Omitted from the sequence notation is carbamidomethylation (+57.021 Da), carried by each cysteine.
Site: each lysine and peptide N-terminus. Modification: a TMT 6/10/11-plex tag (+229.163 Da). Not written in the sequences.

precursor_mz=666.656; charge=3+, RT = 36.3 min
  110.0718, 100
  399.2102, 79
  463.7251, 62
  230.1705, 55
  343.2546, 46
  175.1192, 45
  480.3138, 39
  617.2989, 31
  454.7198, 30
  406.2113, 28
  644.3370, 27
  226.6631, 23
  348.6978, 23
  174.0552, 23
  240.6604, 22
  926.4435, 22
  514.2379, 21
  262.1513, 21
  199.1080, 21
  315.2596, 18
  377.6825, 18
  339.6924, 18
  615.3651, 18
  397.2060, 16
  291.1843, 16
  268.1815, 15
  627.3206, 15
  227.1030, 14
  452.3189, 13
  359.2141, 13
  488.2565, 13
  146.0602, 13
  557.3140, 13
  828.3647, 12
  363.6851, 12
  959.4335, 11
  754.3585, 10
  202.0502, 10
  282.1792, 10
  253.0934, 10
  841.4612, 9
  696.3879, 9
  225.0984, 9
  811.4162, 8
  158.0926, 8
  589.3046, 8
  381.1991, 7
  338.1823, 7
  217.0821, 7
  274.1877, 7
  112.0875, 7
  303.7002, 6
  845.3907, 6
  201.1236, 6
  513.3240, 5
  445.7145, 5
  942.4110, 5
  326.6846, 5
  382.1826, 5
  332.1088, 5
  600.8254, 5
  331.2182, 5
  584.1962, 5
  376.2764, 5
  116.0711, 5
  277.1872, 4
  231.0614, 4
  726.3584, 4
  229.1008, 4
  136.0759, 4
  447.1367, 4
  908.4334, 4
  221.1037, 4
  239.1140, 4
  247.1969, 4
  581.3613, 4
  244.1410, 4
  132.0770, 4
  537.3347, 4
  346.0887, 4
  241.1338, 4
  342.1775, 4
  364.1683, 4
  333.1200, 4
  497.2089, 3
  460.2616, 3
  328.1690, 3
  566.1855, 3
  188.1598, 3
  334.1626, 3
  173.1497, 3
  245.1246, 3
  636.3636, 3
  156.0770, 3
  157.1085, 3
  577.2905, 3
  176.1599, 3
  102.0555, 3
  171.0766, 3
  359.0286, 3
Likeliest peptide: LHTDDDLNW(diox)LDHSR
Estimated probability: 0.90
PTMs: dioxidation on W9
Elemental formula: C82[13C]4H129N24[15N]O30
From protein: Talin-2 (Tln2, Q71LX4)
Residues: 167-180
Precursor neutral mass: 1996.946 Da
Order taken from the database: none
Assignments:
m/z 110.0718: immonium H
m/z 112.0875: immonium R-NH3
m/z 157.1085: y1-H2O
m/z 158.0926: y1-NH3
m/z 175.1192: y1
m/z 217.0821: internal-TD
m/z 221.1037: internal-HT-H2O
m/z 225.0984: internal-HS
m/z 230.1705: intact tag
m/z 231.0614: internal-DD
m/z 239.1140: internal-HT
m/z 240.6604: b2++
m/z 244.1410: y2-H2O
m/z 245.1246: y2-NH3
m/z 253.0934: internal-DH
m/z 262.1513: y2
m/z 282.1792: b3-H2O++
m/z 291.1843: b3++
m/z 315.2596: a1
m/z 332.1088: internal-TDD
m/z 333.1200: internal-NW(diox)
m/z 339.6924: b4-H2O++
m/z 343.2546: b1
m/z 346.0887: internal-DDD
m/z 348.6978: b4++
m/z 381.1991: y3-H2O
m/z 382.1826: y3-NH3
m/z 397.2060: b5-H2O++
m/z 399.2102: y3
m/z 406.2113: b5++
m/z 447.1367: internal-TDDD
m/z 452.3189: a2
m/z 454.7198: b6-H2O++
m/z 463.7251: b6++
m/z 480.3138: b2
m/z 497.2089: y4-NH3
m/z 514.2379: y4
m/z 577.2905: b8++
m/z 581.3613: b3
m/z 627.3206: y5
m/z 696.3879: b4
m/z 811.4162: b5
m/z 828.3647: y13++
m/z 845.3907: y6
m/z 908.4334: b6-H2O
m/z 926.4435: b6
m/z 942.4110: y7-NH3
m/z 959.4335: y7

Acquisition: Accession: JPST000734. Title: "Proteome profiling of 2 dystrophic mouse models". Origin (species): Mus musculus. Sample details: strain: C57BL/6 background; material: tibialis anterior muscle; health: mixed: healthy and Duchenne muscular dystrophy models; multiplexed genotypes: wild type, mdx, mdx52 (3 mice each); fraction: IEF fraction 45. The protease used was trypsin. Instrument: Q Exactive, HCD.